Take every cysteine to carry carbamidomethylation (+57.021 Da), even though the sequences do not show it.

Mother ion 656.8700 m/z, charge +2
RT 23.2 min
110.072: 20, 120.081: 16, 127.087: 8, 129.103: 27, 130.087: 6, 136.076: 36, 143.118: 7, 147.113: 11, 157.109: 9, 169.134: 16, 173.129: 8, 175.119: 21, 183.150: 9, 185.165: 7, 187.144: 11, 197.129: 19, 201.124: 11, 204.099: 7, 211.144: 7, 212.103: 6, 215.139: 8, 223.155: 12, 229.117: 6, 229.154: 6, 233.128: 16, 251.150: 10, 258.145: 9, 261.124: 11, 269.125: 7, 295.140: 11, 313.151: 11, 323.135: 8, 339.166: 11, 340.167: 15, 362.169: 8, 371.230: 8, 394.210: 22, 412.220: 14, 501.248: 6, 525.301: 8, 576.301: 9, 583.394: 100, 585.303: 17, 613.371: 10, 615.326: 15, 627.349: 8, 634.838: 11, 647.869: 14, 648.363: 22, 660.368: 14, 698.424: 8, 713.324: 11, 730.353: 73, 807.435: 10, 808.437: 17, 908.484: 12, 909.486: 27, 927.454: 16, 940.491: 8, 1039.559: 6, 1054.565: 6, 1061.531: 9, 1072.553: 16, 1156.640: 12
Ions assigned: y1 +R = 175.119 | y5 = 583.394 | y6 +D = 698.424 | y10 = 1156.640 | b5 = 615.326 | b6 +D = 730.353 | b8 +PL = 940.491 | b9 +V = 1039.559 | y1-H2O = 157.109 | b6-NH3 = 713.324 | parent-H2O++ = 647.869 | parent-NH3++ = 648.363 | int. VFD = 362.169 | imm F = 120.081
Leading candidate: RPVFDDPLVVR
Reliability: 99%
Chemical formula: C60H97N17O16
Monoisotopic mass: 1311.7299 Da
Error: -3.4 ppm
Protein's organism: Saccharomyces cerevisiae
Measured neutral mass: 1311.725 Da
Residues the ladder does not order: P2-D5, P7-L8

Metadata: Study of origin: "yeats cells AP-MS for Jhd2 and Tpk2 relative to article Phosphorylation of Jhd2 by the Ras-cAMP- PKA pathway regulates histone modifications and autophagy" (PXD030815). The sample is from Saccharomyces cerevisiae. Yeast grown in YPD to OD600 1.0; bead-beater lysis; anti-FLAG or IgG bead pull-down of tagged bait; on-bead reduction, alkylation, trypsin digestion; C18 desalting; nanoLC (PepMap C18, 70 min gradient) on Q Exactive HF, DDA; Proteome Discoverer search with phosphosites. Experimental condition: material: affinity-purified protein complexes from cell lysate; medium: YPD rich medium; time: grown to OD600 1.0; extract: anti-FLAG or IgG bead affinity purification, on-bead trypsin digest. Digested with trypsin. Data were collected with HCD fragmentation on Q Exactive HF.